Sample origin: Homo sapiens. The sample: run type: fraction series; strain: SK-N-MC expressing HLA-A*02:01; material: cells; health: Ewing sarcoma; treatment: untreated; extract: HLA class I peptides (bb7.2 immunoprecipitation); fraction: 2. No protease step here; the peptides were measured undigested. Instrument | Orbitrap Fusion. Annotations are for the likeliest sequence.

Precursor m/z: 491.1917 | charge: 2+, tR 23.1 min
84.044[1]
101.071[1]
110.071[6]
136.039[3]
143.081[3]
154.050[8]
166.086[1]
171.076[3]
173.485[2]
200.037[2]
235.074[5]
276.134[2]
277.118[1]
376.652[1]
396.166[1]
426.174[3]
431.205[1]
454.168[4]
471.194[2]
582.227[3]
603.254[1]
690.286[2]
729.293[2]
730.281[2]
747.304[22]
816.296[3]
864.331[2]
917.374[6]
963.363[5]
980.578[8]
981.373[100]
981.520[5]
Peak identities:
m/z 166.09: y1 +F
m/z 431.21: y3 +HQ
m/z 603.25: y5 +GD
m/z 690.29: y6 +S
m/z 747.30: y7 +G
m/z 235.07: b2 +SM[Oxidation]
m/z 816.30: b8
m/z 276.13: y2-18
m/z 277.12: y2-17
m/z 729.29: y7-18
m/z 730.28: y7-17
m/z 171.08: b2-64
m/z 981.37: p
m/z 84.04: Q-17 immonium
m/z 101.07: Q immonium
m/z 110.07: H immonium
Assignment: SM[Oxidation]GSGDHQF - 0.99
Modified residues: oxidation on M2 | Molecular formula: C39H56N12O16S | Calculated mass: 980.3658 Da | Precursor error: +3.1 ppm | Matched intensity: 72% | Backbone bonds with an ion: 5 of 8 | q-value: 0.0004 | Protein match: Mesoderm induction early response protein 2 (MIER2, Q8N344) | Taxon: Homo sapiens | Measured neutral mass: 980.369 Da | Residues the ladder does not order: S1-M2, G5-D6, H7-Q8